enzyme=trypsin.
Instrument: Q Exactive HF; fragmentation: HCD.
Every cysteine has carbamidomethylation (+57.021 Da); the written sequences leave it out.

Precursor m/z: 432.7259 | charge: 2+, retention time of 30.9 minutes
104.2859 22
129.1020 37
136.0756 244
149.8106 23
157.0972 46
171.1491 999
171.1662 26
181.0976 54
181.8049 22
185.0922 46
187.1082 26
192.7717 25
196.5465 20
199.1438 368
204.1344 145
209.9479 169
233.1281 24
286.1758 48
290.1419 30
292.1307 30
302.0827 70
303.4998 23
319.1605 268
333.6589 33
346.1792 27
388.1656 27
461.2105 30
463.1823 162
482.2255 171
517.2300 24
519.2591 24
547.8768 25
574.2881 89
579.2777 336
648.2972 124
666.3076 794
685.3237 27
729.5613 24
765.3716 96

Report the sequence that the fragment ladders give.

The neutral mass is 863.437 Da for the 2+ precursor at m/z 432.7259.

y ladder, starting at 19.018 for water plus a proton, read from the C-terminus:
y2 204.1344: +185.1166 = a gap, perhaps G + K
y3 319.1605: +115.0261 = perhaps D
y4 482.2255: +163.0650 = Y
y5 579.2777: +97.0522 = P
y6 666.3076: +87.0299 = S
y7 765.3716: +99.0640 = V
What is left from the last y ion to MH+: 99.07 = V

b series from the N-terminal end, starting value H+ (1.007):
b2 199.1438: +198.1365 = perhaps V + V
b3 286.1758: +87.0320 = S

Putting the steps together: VVSPY<115.0261><185.1166>. This is not a full sequence.

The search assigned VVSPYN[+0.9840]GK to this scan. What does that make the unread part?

- N[+0.9840]: calculated 115.027, observed 115.0261
- GK: calculated 185.116, observed 185.1166
Total: 863.439 Da calculated, 863.437 Da from the precursor.

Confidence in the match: 99%
Explained peaks:
m/z 129.1020: y1-H2O+
m/z 136.0756: immonium Y
m/z 157.0972: SP-CO internal
m/z 171.1491: a2+
m/z 185.0922: SP internal
m/z 187.1082: y2-NH3+
m/z 199.1438: b2+
m/z 204.1344: y2+
m/z 286.1758: b3+
m/z 290.1419: y5++
m/z 319.1605: y3+
m/z 333.6589: y6++
m/z 463.1823: SPYN[+0.9840] internal
m/z 482.2255: y4+
m/z 579.2777: y5+
m/z 648.2972: y6-H2O+
m/z 666.3076: y6+
m/z 765.3716: y7+